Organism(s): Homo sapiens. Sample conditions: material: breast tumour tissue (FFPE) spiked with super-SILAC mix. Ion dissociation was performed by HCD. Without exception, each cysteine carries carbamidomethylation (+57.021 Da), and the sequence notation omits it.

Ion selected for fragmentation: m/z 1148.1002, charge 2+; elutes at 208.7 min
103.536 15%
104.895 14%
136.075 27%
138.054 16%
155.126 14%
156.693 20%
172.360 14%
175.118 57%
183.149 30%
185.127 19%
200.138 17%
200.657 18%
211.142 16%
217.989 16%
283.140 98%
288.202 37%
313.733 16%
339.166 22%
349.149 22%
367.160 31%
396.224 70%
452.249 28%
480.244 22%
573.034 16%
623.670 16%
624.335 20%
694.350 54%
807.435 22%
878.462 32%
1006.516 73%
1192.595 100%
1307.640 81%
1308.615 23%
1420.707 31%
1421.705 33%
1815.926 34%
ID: (-17.03)-QGTPLPANILDWQALNYEIR (99%)
Mods: cyclisation to pyroglutamate on the N-terminus | Formula: C105H159N27O31 | Theoretical neutral mass: 2294.1695 Da | Mass error: +7.1 ppm | Backbone bonds with an ion: 11 of 19 | Protein match: Serum amyloid P-component (APCS, P02743) | Location: 193-212 | Residues whose order the peaks leave open: Q1-P4, P6-I9, N16-E18
Labelled peaks:
103.536 15% (n/a)
104.895 14% (n/a)
136.075 27% (Imm-Y)
138.054 16% (n/a)
155.126 14% (n/a)
156.693 20% (n/a)
172.360 14% (n/a)
175.118 57% (y1)
183.149 30% (internal-PL-28)
185.127 19% (internal-AL)
200.138 17% (n/a)
200.657 18% (n/a)
211.142 16% (internal-PL)
217.989 16% (n/a)
283.140 98% (internal-PAN)
288.202 37% (y2)
313.733 16% (n/a)
339.166 22% (a4)
349.149 22% (b4-18)
367.160 31% (b4)
396.224 70% (internal-LPAN)
452.249 28% (a5)
480.244 22% (b5)
573.034 16% (n/a)
623.670 16% (n/a)
624.335 20% (internal-PANILD)
694.350 54% (y5)
807.435 22% (y6)
878.462 32% (y7)
1006.516 73% (y8)
1192.595 100% (y9)
1307.640 81% (y10)
1308.615 23% (n/a)
1420.707 31% (y11)
1421.705 33% (y11 13C)
1815.926 34% (y15)